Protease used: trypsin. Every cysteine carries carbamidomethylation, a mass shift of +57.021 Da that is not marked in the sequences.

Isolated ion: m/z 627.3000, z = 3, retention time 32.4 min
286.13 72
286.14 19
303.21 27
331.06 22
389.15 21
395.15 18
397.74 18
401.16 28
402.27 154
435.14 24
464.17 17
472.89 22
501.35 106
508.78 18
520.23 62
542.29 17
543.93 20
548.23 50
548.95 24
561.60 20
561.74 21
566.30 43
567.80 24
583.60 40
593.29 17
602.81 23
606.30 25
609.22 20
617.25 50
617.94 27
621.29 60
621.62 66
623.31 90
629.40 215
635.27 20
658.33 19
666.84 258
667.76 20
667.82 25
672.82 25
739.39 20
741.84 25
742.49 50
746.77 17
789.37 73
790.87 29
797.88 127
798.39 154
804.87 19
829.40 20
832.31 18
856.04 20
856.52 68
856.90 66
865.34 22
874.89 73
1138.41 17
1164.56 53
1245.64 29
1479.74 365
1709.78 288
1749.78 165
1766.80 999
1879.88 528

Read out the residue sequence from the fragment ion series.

For precursor m/z 627.3000 and charge 3+: neutral mass 1878.878 Da.

y ions in order from the C-terminus, measured from water plus a proton (19.018):
y2 303.21: +284.19 = maybe K + R; order not shown
y3 402.27: +99.06 = V
y4 501.35: +99.08 = V
y5 629.40: +128.05 = Q
y6 742.49: +113.09 = L/I
y7 856.52: +114.03 = N
y(n) 1479.74: +623.22 = an unassigned stretch
y(n) 1709.78: +230.04 = perhaps D + D
y(n) 1766.80: +57.02 = G
End of the y ladder to MH+: 113.09 = L/I

b ladder, read from the N-terminal end, beginning with a proton (1.007):
b(n) 286.14: +285.13 = maybe E + R, or V + W; order not shown
b(n) 401.16: +115.02 = D
b(n) 548.23: +147.07 = F
b(n) 635.27: +87.04 = S
b(n) 1138.41: +503.14 = an unassigned stretch

Given the precursor mass, the b ion at 286.14 and the y ion at 1709.78 break bonds that are 115.03 apart: D
Given the precursor mass, the b ion at 635.27 and the y ion at 856.52 break bonds that are 389.10 apart: an unassigned stretch

Reading, N- to C-terminus: LGDDFS<389.10>NLQVV<284.19> (unresolved stretches are given as masses). L stands for leucine or isoleucine, which have the same mass.

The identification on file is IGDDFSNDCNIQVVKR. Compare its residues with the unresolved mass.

NDC[Carbamidomethyl] weighs 389.101, for the gap of 389.10.
KR weighs 284.196, for the gap of 284.19.
Total: 1878.889 Da calculated, 1878.878 Da from the precursor.

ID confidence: 0.99
What each peak is:
1766.80: y15
1879.88: p
1479.74: y12
1709.78: y14
666.84: y11(2+)
629.40: y5
1749.78: y15-NH3
402.27: y3
797.88: y13(2+)
501.35: y4
623.31: y10(2+)
789.37: y13-NH3(2+)
874.89: y15-H2O(2+)
856.52: y7
621.62: p-NH3(3+)
621.29: p-H2O(3+)
548.23: b5
617.25: b6-H2O
742.49: y6
566.30: y9(2+)
1245.64: y10
401.16: b4
303.21: y2
635.27: b6
658.33: y11-NH3(2+)
286.14: b3
508.78: y8(2+)
1138.41: b10
464.17: internal DFSN